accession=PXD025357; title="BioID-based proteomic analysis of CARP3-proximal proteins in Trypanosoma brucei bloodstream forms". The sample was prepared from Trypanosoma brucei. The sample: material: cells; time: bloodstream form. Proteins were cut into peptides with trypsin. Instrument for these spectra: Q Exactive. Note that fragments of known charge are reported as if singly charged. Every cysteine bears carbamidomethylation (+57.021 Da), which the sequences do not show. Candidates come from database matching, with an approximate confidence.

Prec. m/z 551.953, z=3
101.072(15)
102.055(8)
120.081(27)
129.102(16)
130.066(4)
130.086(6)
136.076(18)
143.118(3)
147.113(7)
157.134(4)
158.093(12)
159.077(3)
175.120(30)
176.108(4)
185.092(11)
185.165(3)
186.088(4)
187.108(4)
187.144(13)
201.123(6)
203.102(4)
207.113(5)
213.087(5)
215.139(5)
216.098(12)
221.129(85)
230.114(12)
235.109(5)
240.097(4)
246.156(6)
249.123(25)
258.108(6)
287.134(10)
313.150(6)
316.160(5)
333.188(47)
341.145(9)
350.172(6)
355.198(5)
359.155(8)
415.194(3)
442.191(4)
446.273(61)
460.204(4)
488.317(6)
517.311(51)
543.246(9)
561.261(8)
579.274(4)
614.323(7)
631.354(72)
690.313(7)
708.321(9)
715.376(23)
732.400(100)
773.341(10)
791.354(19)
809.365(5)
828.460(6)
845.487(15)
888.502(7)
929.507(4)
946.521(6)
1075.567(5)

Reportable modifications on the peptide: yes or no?
Negative.

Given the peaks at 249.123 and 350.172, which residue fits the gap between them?
Spacing 101.049 -> threonine (T), residue mass 101.048.

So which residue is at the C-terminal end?
Arginine, symbol R.

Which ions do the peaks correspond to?
y1 +R = 175.12; y2 +A = 246.16; y3 +S = 333.19; y4 +L = 446.27; y5 +A = 517.31; y6 +N = 631.35; y7 +T = 732.40; y8 +I = 845.49; y9 +T = 946.52; y10 +E = 1075.57; b2 +TF = 249.12; b3 +T = 350.17; b5 +TQ = 579.27; b6 +E = 708.32; b7 +T = 809.37; y1-NH3 = 158.09; y3-NH3 = 316.16; y6-NH3 = 614.32; y7-NH3 = 715.38; y8-NH3 = 828.46; y9-NH3 = 929.51; b5-H2O = 561.26; b6-H2O = 690.31; b7-H2O = 791.35; a2 = 221.13; internal-SA = 159.08; internal-TT-H2O = 185.09; internal-NA = 186.09; internal-TI-CO = 187.14; internal-LS = 201.12; internal-TT = 203.10; internal-TI = 215.14; internal-TN = 216.10; internal-TQ = 230.11; internal-QE-H2O = 240.10; internal-QE = 258.11; internal-TNA = 287.13; internal-TQE-H2O = 341.15; internal-TQE = 359.16; internal-TTQE = 460.20; Q immonium = 101.07; E immonium = 102.06; F immonium = 120.08

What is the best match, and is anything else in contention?
TFTTQETITNALSAR [99%]